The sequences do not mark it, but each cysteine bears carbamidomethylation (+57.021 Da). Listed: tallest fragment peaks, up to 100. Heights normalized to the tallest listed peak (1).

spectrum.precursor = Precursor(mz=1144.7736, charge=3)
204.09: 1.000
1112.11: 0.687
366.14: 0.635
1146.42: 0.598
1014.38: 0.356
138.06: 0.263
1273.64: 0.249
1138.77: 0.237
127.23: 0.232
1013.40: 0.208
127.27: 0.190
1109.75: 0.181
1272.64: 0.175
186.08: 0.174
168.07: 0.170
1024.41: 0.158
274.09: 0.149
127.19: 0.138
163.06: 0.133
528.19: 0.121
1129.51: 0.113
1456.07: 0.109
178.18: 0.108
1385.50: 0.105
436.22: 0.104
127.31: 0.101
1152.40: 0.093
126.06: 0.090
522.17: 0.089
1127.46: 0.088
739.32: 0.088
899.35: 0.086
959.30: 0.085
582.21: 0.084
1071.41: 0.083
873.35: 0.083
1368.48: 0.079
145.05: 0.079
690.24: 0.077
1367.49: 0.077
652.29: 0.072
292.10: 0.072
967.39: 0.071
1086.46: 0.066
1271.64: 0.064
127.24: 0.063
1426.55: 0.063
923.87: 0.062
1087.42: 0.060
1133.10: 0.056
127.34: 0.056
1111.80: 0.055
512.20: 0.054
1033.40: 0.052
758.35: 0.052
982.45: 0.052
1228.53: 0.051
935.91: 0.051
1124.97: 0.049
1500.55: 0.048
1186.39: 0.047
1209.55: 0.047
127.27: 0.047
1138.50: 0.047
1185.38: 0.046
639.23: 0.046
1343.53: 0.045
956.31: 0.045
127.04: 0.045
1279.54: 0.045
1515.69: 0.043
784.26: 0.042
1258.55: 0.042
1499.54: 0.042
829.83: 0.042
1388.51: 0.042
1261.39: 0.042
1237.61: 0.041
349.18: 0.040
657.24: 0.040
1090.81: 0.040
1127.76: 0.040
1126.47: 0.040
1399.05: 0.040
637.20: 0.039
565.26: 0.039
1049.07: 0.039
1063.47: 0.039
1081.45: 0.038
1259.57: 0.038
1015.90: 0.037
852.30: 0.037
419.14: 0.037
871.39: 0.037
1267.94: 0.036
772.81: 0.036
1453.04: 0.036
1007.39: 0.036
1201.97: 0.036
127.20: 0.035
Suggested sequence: SESDYSDGDNDSINSTSNSNDTIN[+0.9840]CSSESSSR [possible, 50%]; alternatively SESDYSDGDNDSLNSTSNSNDTIN[+0.9840]CSSESSSR [possible, 50%]
Mass alone cannot separate the I and L versions.
Assignments, taking the likeliest candidate: 349.18 [y3], 419.14 [b4], 436.22 [y4], 565.26 [y5], 582.21 [b5], 652.29 [y6], 739.32 [y7], 772.81 [y14 2+], 784.26 [b7], 829.83 [y15 2+], 873.35 [y16 2+], 899.35 [y8], 923.87 [y17 2+], 956.31 [b9], 967.39 [y18 2+], 1014.38 [y9], 1015.90 [y19-NH3 2+], 1024.41 [y19 2+], 1127.46 [y10], 1138.77 [precursor-H2O 3+], 1185.38 [b11], 1186.39 [b11 isotope], 1228.53 [y11], 1343.53 [y12], 1367.49 [b13-H2O], 1368.48 [b13-NH3], 1385.50 [b13], 1499.54 [b14], 1500.55 [b14 isotope]

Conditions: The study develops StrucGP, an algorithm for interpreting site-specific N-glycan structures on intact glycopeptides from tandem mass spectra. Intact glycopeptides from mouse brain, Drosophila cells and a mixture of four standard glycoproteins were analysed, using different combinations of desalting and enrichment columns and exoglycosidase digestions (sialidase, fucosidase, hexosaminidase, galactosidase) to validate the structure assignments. Experimental condition: organism: Mus musculus; material: brain; treatment: untreated; extract: MAX glycopeptide enrichment. The digestion used trypsin. The peptide ions were fragmented by HCD; the mass spectrometer was Orbitrap Fusion Lumos.